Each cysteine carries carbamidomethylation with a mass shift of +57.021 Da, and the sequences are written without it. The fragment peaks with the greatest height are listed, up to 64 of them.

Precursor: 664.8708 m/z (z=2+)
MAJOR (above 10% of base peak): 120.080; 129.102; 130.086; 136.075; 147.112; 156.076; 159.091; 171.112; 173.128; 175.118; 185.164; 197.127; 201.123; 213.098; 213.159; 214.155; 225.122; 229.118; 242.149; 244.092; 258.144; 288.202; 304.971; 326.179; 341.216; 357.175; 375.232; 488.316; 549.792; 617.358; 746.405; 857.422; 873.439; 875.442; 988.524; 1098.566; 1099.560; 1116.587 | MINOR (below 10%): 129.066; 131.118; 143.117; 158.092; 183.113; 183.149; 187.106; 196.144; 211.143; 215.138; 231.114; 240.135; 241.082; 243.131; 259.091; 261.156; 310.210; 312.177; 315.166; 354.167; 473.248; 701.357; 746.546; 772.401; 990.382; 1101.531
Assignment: VLQLEEELSLR - secure, 99%
PTMs: none; Chemical formula: C58H101N15O20; Precursor mass error: -5.8 ppm; Matched intensity: 63%; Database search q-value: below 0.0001; Precursor neutral mass: 1327.727 Da; Residues the ladder does not order: V1-L2
Assigned peaks:
158.092,y1-NH3
173.128,int(LS-CO)
175.118,y1
183.113,int(LS-H2O)
185.164,a2
201.123,int(LS)
213.159,b2
214.155,int(LQ-CO)
215.138,int(LE-CO)
225.122,int(LE-H2O)
241.082,int(EE-H2O)
242.149,int(LQ)
243.131,int(LE)
259.091,int(EE)
288.202,y2
341.216,b3
375.232,y3
488.316,y4
549.792,y9-H2O²⁺
617.358,y5
746.405,y6
875.442,y7
988.524,y8
1098.566,y9-H2O
1099.560,y9-NH3
1116.587,y9

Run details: Sample species: Mus musculus. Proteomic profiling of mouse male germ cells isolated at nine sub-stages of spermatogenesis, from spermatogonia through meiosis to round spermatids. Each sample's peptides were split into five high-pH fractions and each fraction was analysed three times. The proteins were cleaved with trypsin. Run on Q Exactive HF, fragmented with HCD.